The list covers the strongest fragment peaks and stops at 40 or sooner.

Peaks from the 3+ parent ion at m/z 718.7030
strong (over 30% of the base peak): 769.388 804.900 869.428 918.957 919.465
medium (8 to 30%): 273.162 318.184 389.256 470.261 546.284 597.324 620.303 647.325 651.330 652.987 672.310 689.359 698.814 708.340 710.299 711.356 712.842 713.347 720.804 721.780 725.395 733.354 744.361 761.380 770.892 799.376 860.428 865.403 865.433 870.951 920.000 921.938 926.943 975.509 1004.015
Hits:
* FGIVEALMTTVH(cam)SYTATQK: 0.60
Observed mass: 2153.087 Da
Matched peaks: [(711.356, "y6"), (647.325, "y11++"), (712.842, "y12++"), (769.388, "y13++"), (804.900, "y14++"), (869.428, "y15++"), (918.957, "y16++"), (975.509, "y17++"), (1004.015, "y18++"), (318.184, "b3"), (546.284, "b5"), (860.428, "y15-H2O++"), (713.347, "y12++ 13C")]

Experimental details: The sample was taken from Adineta vaga. Sample details: material: whole animal soluble protein extract. Proteins were subjected to digestion with trypsin. Instrument of acquisition: timsTOF Pro.